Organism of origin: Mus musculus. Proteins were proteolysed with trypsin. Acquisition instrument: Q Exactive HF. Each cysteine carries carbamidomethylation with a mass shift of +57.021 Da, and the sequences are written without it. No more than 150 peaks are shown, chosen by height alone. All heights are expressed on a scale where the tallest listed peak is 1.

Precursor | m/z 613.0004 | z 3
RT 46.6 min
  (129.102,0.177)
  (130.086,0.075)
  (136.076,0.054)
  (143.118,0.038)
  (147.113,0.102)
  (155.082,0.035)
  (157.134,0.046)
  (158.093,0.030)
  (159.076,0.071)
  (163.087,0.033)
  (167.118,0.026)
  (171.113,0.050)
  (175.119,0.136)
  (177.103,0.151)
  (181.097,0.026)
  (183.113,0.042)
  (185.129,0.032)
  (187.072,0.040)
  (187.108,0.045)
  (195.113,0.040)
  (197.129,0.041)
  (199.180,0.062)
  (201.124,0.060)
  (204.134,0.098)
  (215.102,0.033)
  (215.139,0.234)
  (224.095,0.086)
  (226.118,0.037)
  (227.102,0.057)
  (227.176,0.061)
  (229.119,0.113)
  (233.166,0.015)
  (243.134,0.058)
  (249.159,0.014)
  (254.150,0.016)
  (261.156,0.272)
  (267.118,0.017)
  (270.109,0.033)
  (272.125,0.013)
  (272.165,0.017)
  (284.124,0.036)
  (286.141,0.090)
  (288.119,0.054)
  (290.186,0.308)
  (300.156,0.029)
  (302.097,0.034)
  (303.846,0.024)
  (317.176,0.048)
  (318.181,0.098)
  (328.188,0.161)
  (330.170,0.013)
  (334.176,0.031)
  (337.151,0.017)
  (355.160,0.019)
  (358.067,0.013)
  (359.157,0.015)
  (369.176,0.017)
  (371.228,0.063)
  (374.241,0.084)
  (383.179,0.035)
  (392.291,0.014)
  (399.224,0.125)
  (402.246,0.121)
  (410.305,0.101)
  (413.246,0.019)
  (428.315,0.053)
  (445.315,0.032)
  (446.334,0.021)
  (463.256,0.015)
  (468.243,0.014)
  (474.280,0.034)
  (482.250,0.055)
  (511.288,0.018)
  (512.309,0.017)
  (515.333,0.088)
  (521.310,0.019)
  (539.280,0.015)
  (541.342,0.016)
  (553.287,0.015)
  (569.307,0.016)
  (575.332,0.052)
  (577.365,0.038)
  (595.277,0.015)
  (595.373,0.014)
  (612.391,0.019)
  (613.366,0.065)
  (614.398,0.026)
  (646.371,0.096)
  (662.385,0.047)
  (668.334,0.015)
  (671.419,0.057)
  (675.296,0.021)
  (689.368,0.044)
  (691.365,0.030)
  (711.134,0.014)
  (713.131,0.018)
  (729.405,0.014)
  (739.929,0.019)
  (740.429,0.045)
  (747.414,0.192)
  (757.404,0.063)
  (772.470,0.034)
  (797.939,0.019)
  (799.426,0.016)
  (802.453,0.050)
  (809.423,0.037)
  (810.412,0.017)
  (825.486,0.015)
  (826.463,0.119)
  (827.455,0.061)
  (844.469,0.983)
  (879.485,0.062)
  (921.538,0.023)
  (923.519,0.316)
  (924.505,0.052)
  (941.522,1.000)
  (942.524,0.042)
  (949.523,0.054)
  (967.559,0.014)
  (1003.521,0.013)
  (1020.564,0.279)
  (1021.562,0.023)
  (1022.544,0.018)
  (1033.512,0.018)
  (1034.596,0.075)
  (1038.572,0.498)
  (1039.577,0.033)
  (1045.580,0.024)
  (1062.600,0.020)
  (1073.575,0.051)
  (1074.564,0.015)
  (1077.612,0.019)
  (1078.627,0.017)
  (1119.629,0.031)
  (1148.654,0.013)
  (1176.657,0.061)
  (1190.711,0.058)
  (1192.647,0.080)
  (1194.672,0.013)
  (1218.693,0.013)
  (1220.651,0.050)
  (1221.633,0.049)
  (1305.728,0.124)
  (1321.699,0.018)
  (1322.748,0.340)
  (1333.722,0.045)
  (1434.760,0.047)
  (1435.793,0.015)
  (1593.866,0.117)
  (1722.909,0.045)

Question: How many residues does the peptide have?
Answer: A total of 17 residues.

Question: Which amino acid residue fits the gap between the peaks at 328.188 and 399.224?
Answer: Gap of 71.036 observed, consistent with residue mass 71.037 for alanine (A).

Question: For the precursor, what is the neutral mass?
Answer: Neutral mass: 1835.979 Da; formula: (m/z − 1.00728) × 3.

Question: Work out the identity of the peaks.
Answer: 941.522 is y8, 844.469 is y7, 1038.572 is y9, 923.519 is y8-H2O, 1020.564 is y9-H2O, 215.139 is IT internal, 747.414 is y6, 328.188 is b3, 175.119 is y1, 399.224 is b4, 826.463 is y7-H2O, 229.119 is b2, 646.371 is y5, 286.141 is DVA internal, 159.076 is TG internal, 371.228 is a4, 201.124 is a2, 227.102 is EP internal, 288.119 is TGE internal, 575.332 is y4, 924.505 is y8-NH3, 171.113 is VA internal, 157.134 is AI-CO internal, 187.108 is DV-CO internal, 942.524 is y8 13C, 197.129 is IT-H2O internal, 195.113 is PP internal, 187.072 is GE internal, 143.118 is VA-CO internal, 284.124 is GEP internal, 474.280 is y3, 1039.577 is y9 13C, 215.102 is DV internal, 270.109 is TGE-H2O internal, 185.129 is AI internal, 158.093 is y1-NH3, 167.118 is PP-CO internal, 1021.562 is y9-H2O 13C, 512.309 is b5, 799.426 is b8, 468.243 is PPTAT internal, 729.405 is y6-H2O

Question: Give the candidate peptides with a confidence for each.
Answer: LDVAITGEPPPTATWLR
Assignment confidence: very high
Alternative assignments: none in contention

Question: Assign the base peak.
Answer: m/z 941.522 corresponds to y8, i.e. the last 8 residues (PPTATWLR), charge 1+.

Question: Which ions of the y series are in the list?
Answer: y1, y3, y4, y5, y6, y7, y8 and y9.

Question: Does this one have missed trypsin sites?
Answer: None present.

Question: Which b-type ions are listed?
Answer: b2, b3, b4, b5 and b8.